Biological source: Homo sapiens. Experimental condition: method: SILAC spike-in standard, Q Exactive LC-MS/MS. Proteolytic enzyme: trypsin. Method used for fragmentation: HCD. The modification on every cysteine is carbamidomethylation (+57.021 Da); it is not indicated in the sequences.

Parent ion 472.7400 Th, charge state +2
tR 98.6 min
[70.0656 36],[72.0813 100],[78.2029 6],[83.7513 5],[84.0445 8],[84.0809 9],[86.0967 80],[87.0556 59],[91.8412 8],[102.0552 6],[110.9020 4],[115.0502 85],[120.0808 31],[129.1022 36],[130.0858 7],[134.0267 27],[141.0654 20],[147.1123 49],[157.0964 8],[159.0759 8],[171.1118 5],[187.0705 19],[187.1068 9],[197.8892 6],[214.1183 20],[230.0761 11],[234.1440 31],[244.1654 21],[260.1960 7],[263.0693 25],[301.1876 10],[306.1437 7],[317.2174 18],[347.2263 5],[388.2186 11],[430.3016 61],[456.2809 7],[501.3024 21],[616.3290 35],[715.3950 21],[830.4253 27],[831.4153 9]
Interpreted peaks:
147.1123: y1 +K
244.1654: y2 +P
301.1876: y3 +G
388.2186: y4 +S
501.3024: y5 +I
616.3290: y6 +D
715.3950: y7 +V
830.4253: y8 +D
115.0502: b1 +[Carbamyl]-A
230.0761: b2 +D
129.1022: y1-H2O
130.0858: y1-NH3
87.0556: a1
70.0656: immonium P
72.0813: immonium V
84.0809: immonium K-NH3
86.0967: immonium L/I
Candidate: [Carbamyl]-ADVDISGPK
Probability: 99%
Chemical formula: C39H65N11O16
Calculated mass: 943.4611 Da
Error: +4.6 ppm
Protein: Neuroblast differentiation-associated protein AHNAK (AHNAK, Q09666)
Protein's organism: Homo sapiens
Neutral mass: 943.465 Da